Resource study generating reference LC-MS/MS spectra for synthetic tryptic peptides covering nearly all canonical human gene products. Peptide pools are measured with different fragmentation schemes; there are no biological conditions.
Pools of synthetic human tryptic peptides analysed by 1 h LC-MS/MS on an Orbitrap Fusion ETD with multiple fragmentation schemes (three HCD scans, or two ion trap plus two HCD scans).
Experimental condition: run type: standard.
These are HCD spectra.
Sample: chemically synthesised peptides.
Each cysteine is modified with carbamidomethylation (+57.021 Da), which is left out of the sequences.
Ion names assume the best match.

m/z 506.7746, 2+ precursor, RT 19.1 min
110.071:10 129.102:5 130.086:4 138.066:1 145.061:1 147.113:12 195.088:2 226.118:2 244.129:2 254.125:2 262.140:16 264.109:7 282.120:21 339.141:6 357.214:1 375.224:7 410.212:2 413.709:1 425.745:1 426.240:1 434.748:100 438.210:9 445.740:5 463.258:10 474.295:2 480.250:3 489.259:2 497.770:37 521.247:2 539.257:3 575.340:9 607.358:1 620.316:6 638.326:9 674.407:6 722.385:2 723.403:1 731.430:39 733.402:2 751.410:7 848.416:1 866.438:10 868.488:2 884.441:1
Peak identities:
147.113	y1
262.140	y2
375.224	y3
474.295	y4
575.340	y5
674.407	y6
731.430	y7
868.488	y8
434.748	y8²⁺
463.258	y9²⁺
145.061	b2
282.120	b3
339.141	b4
438.210	b5
539.257	b6
638.326	b7
751.410	b8
866.438	b9
129.102	y1-H2O
130.086	y1-NH3
244.129	y2-H2O
357.214	y3-H2O
425.745	y8-H2O²⁺
264.109	b3-H2O
521.247	b6-H2O
620.316	b7-H2O
733.402	b8-H2O
254.125	a3
410.212	a5
497.770	precursor-H2O²⁺
195.088	internal GH
110.071	immonium H
Possible sequences: {"SGHGVTVLDK": "99%"}
Modified residues: none
Formula: C43H73N13O15
Precursor error: -0.3 ppm